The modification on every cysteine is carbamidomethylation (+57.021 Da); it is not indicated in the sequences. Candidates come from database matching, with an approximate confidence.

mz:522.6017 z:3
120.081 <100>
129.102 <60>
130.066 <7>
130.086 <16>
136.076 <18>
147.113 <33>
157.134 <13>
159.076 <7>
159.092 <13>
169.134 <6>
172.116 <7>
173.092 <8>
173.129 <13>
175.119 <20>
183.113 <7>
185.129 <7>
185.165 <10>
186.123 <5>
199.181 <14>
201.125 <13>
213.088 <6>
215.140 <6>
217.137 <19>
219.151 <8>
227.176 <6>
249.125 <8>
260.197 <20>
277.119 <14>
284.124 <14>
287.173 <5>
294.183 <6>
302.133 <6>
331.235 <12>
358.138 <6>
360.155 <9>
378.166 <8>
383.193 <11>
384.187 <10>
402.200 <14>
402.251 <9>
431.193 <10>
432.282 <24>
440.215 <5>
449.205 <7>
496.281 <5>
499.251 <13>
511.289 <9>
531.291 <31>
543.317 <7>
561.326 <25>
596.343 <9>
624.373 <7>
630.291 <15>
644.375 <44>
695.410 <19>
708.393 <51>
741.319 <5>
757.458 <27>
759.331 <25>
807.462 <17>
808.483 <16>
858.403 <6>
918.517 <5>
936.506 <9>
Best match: TGKDPMEVFETALK
How sure: near certain
Precursor error: +1.6 ppm | Matched intensity: 60% | Bonds covered: 12 of 13 | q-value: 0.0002 | Precursor neutral mass: 1564.783 Da | Residues whose order the peaks leave open: T1-G2
Annotation:
120.08,imm F
129.10,y1-H2O
708.39,y6
147.11,y1
561.33,y5
759.33,b7
432.28,y4
260.20,y2
807.46,y7
130.09,y1-NH3
630.29,b6
284.12,internal ETA-H2O
277.12,internal FE
402.20,b4
499.25,b5
157.13,internal AL-CO
331.24,y3
384.19,b4-H2O
936.51,y8
360.16,internal FET-H2O
249.13,internal FE-CO
378.17,internal FET
173.09,internal TA
159.08,b2
449.21,internal FETA
543.32,y5-H2O
185.13,internal AL
213.09,internal DP
858.40,b8
302.13,internal ETA
186.12,internal GK
287.17,b3
741.32,b7-H2O

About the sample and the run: enzyme=trypsin. The fragmentation method was HCD, and the measurements were made on Q Exactive HF.